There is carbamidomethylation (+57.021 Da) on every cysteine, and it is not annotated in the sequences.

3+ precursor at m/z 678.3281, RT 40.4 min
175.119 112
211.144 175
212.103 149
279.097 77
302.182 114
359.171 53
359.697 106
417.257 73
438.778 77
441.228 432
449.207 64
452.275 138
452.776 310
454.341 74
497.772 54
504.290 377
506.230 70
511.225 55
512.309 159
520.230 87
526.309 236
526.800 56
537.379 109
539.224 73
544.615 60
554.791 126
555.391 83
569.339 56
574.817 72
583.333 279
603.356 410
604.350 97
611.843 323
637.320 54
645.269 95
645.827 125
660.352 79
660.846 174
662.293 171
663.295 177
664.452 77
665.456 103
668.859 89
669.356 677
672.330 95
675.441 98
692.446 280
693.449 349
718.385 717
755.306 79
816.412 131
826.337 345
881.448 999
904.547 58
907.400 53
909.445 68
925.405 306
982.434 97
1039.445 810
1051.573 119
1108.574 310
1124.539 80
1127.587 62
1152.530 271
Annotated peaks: 175.119 is y1, 417.257 is y3, 504.290 is y4, 603.356 is y5, 302.182 is y5++, 718.385 is y6, 359.697 is y6++, 881.448 is y7, 441.228 is y7++, 497.772 is y8++, 1108.574 is y10, 554.791 is y10++, 816.412 is y15++, 909.445 is y17++, 539.224 is b6, 755.306 is b8, 826.337 is b9, 925.405 is b10, 982.434 is b11, 1039.445 is b12, 520.230 is b12++, 1152.530 is b13, 907.400 is b10-H2O, 511.225 is b12-H2O++, 1124.539 is a13, 672.330 is parent-H2O+++, 279.097 is int YD, 449.207 is int GIYD
Peptide call: GSAGEHSEAVGGIYDVSNKR - secure
Modifications: none | Precursor mass error: +0.7 ppm | Intensity explained: 55% | Bonds covered: 14 of 19 | Protein: arginine kinase (RvY_03866-1, A0A1D1UWK8) | Location: 315-334 | Species: Ramazzottius varieornatus

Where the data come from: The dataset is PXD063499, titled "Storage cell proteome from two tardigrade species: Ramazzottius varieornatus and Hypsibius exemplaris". Species in the dataset: Ramazzottius varieornatus and Hypsibius exemplaris. Experimental condition: material: storage cells; treatment: starved 48 h. The proteins had been digested by trypsin. Peptides were fragmented with HCD and the spectra were recorded on Orbitrap Exploris 480.